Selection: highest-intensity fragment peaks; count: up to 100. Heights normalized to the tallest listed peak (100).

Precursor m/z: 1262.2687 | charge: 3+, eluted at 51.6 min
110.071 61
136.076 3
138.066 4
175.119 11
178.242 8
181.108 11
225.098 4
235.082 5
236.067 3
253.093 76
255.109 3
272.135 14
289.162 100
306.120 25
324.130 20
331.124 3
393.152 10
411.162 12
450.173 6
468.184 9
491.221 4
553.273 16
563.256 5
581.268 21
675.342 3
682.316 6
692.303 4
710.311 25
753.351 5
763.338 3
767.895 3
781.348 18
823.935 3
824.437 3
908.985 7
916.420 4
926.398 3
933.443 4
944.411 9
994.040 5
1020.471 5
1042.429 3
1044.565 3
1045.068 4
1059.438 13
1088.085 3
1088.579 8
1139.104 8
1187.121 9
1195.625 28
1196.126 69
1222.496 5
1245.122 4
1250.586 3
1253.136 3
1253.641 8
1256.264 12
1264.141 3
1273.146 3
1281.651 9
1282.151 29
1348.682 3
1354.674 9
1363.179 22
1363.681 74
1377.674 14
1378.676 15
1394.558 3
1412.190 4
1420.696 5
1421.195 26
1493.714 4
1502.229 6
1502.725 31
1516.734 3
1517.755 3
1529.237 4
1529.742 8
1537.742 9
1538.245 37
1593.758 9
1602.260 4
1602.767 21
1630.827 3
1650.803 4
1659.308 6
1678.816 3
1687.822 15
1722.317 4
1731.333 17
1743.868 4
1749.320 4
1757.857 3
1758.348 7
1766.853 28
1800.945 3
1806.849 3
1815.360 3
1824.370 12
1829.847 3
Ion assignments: none made
Proposed sequence: not identified

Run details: The origin of the sample is Prevotella intermedia ATCC 25611 = DSM 20706. Conditions of this sample: strain: ATCC 25611; medium: brain-heart infusion and tryptic soy broth with hemin, vitamin K and cysteine; time: 24 h growth. Cleaved with trypsin. Data were collected on Orbitrap Fusion Lumos.